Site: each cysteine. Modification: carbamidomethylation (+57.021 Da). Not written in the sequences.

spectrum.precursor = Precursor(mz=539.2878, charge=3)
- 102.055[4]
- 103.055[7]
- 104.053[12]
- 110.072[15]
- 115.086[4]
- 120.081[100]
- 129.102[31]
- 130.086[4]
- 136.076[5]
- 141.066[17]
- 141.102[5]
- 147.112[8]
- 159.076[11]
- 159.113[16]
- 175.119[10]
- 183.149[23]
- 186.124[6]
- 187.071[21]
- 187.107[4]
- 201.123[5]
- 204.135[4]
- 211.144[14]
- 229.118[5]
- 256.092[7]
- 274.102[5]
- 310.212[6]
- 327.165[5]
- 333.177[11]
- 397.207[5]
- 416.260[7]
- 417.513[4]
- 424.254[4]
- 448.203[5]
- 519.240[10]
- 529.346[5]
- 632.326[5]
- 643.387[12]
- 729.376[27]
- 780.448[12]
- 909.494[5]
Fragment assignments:
147.112  y1
333.177  y3
448.203  y4
519.240  y5
632.326  y6
729.376  y7
186.124  b2
129.102  y1-18
130.086  y1-17
159.076  internal-AD-28
183.149  internal-PI-28
187.071  internal-AD
211.144  internal-PI
310.212  internal-PIV
397.207  internal-PLAD
424.254  internal-PIVN
102.055  immonium E
104.053  immonium M
120.081  immonium F
Candidates:
1) GKPIVNMFPLADGEK	very high
Precursor mass error: -1.5 ppm; Matched intensity: 66%; Cleavages seen: 7 of 14; From protein: DNA gyrase subunit A (gyrA, A0ABR4RD27); Precursor neutral mass: 1614.842 Da; Order not fixed by the main ion series: G1-K2, P3-F8, G13-E14

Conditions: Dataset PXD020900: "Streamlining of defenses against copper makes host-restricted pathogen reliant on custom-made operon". The sample originates from Bordetella bronchiseptica. Sample conditions: material: cells; medium: Stainer-Scholte medium. The sample was digested using trypsin. The instrument used was Q Exactive.